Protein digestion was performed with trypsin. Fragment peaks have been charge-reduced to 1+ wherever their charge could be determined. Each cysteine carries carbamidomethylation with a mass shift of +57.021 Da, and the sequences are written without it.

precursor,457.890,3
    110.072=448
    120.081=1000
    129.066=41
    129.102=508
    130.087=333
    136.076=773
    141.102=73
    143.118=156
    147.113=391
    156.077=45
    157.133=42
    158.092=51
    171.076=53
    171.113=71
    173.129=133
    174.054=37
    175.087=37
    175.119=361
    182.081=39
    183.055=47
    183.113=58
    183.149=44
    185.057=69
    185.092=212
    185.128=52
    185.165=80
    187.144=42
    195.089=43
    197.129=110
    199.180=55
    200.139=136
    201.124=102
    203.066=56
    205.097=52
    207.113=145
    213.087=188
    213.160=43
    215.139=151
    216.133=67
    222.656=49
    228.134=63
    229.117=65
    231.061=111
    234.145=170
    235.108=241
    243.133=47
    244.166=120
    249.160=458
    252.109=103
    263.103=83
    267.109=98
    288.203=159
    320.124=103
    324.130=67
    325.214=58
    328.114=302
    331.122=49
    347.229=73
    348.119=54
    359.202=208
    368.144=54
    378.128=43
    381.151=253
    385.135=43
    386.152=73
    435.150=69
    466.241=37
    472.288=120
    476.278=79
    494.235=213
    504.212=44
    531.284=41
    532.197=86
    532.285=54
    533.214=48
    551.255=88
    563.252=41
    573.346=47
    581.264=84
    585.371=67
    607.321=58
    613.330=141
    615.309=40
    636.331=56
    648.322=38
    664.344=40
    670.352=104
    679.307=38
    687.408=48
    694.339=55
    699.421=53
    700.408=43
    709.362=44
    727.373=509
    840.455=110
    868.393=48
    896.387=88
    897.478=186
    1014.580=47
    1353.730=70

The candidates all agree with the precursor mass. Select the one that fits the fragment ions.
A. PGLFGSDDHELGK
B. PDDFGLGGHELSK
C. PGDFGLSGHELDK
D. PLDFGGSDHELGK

B fits best.

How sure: 0.99
Labelled peaks: y1 = 147.113, y2 = 234.145, y3 = 347.229, y5 = 613.330, y6 = 670.352, y7 = 727.373, y8 = 840.455, y9 = 897.478, b2 = 213.087, b3 = 328.114, b9 = 896.387, y1-H2O = 129.102, y1-NH3 = 130.087, y2-H2O = 216.133, y7-H2O = 709.362, b10-H2O++ = 504.212, a2 = 185.092, a9 = 868.393, int(GLG) = 228.134, int(GGH) = 252.109, int(DFG) = 320.124, int(GHE) = 324.130, int(DDF) = 378.128, int(GGHE) = 381.151, int(DDFG) = 435.150, imm(H) = 110.072, imm(F) = 120.081